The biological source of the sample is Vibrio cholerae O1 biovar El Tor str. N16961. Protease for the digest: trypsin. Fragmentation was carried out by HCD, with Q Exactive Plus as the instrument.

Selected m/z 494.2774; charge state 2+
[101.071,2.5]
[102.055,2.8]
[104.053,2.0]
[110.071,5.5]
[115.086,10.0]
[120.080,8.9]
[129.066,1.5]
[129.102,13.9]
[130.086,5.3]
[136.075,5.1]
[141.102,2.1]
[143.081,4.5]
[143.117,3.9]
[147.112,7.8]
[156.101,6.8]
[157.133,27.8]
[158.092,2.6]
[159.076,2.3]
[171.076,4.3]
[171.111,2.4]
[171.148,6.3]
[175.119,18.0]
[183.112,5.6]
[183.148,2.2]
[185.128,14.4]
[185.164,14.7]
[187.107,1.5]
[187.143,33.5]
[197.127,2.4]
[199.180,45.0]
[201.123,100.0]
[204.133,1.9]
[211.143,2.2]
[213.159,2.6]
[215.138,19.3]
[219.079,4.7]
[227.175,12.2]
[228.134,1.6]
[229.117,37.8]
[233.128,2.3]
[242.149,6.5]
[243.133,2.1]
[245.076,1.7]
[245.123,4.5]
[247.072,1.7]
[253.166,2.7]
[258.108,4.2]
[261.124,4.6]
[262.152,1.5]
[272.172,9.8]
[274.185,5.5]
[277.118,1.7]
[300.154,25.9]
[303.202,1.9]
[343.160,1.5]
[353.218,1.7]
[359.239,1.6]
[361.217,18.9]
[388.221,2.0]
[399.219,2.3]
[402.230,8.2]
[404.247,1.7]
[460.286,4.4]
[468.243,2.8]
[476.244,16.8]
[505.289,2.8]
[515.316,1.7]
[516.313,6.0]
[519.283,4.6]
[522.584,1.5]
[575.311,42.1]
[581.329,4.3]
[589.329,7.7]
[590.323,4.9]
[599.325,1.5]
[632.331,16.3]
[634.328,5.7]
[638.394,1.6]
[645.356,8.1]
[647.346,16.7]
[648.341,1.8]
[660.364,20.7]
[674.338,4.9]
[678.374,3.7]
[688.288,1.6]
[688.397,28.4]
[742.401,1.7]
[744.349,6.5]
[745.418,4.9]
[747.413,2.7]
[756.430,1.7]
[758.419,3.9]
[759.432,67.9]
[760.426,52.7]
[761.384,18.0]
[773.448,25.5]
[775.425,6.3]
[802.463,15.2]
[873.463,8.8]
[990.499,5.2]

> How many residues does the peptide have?
It contains 9 residues.

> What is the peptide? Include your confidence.
DIALVDVSR [very high]

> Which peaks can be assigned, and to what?
175.119 (y1 +R), 262.152 (y2 +S), 361.217 (y3 +V), 476.244 (y4 +D), 575.311 (y5 +V), 688.397 (y6 +L), 759.432 (y7 +A), 229.117 (b2 +DI), 300.154 (b3 +A), 158.092 (y1-NH3), 245.123 (y2-NH3), 742.401 (y7-NH3), 201.123 (a2), 399.219 (ALVD internal)

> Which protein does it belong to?
Retropepsin-like aspartic endopeptidase domain-containing protein (VC_1162, Q9KSU4), residues 229 to 237.

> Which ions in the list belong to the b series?
b2 and b3.

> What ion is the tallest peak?
The ion observed at m/z 201.123 is a2. It represents the first 2 residues (DI), charge 1+, minus CO.